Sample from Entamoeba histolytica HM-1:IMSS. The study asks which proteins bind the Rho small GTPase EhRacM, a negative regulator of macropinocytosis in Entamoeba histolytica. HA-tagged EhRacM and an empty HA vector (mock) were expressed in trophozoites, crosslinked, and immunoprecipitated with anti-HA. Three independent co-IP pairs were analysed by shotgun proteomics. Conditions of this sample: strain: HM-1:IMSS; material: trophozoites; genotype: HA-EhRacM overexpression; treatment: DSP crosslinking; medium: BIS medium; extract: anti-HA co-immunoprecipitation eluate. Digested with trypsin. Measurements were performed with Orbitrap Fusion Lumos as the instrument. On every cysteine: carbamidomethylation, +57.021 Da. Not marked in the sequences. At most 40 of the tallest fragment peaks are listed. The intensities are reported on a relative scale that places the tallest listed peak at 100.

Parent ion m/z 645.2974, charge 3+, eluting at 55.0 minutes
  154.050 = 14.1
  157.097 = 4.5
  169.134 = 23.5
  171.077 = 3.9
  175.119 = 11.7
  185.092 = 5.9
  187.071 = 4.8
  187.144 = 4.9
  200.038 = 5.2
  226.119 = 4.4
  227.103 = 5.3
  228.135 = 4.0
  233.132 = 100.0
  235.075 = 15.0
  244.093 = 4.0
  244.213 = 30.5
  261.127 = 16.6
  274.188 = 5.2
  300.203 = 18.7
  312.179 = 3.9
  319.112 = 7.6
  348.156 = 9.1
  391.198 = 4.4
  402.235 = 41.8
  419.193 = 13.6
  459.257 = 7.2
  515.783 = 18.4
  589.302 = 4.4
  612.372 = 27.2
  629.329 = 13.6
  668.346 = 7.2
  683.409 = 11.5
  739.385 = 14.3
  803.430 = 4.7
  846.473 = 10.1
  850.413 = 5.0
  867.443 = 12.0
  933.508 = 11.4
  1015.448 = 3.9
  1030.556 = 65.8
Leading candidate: SM[+15.9949]LNEDFDVQANELHR (prob. 90%)
Modified residues: oxidation on M2 | Formula: C80H124N24O30S | Theoretical neutral mass: 1932.8636 Da | Precursor error: +3.5 ppm | Matched intensity: 14% | Cleavages seen: 7 of 15 | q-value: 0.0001 | Species: Entamoeba histolytica | Order not shown by the fragments: S1-M2, N4-V9, N12-L14
Assigned peaks: {"171.077": "b(2)-64", "175.119": "y(1)", "235.075": "b(2)", "312.179": "y(2)", "348.156": "b(3)", "668.346": "y(5)", "739.385": "y(6)", "850.413": "y(14)^2+", "867.443": "y(7)"}